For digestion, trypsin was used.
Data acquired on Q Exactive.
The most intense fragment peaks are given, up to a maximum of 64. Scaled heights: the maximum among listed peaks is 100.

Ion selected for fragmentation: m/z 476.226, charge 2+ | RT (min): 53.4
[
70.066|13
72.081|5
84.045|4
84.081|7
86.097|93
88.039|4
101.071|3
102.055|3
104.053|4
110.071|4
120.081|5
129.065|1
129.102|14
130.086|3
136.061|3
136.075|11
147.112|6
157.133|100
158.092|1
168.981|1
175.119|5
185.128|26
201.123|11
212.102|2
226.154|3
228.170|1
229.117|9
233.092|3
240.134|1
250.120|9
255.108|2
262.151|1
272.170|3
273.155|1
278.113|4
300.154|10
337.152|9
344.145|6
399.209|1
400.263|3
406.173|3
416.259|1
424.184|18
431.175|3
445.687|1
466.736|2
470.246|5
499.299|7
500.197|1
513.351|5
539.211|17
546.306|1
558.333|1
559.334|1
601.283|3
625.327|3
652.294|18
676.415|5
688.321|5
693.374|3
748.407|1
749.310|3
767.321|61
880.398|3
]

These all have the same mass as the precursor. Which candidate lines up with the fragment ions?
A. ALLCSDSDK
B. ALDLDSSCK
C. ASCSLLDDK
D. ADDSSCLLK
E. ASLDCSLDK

Result: B, ALDLDSSCK.

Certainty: very strong, 99%
Peak annotations: 84.081 immonium K-NH3, 86.097 immonium L/I, 88.039 immonium D, 129.102 y1-H2O, 130.086 y1-NH3, 147.112 y1, 157.133 a2, 185.128 b2, 201.123 internal LD-CO, 229.117 internal LD, 233.092 y2-NH3, 250.120 y2, 300.154 b3, 337.152 y3, 344.145 internal DLD, 406.173 y4-H2O, 424.184 y4, 431.175 internal DLDS, 539.211 y5, 652.294 y6, 749.310 y7-H2O, 767.321 y7, 880.398 y8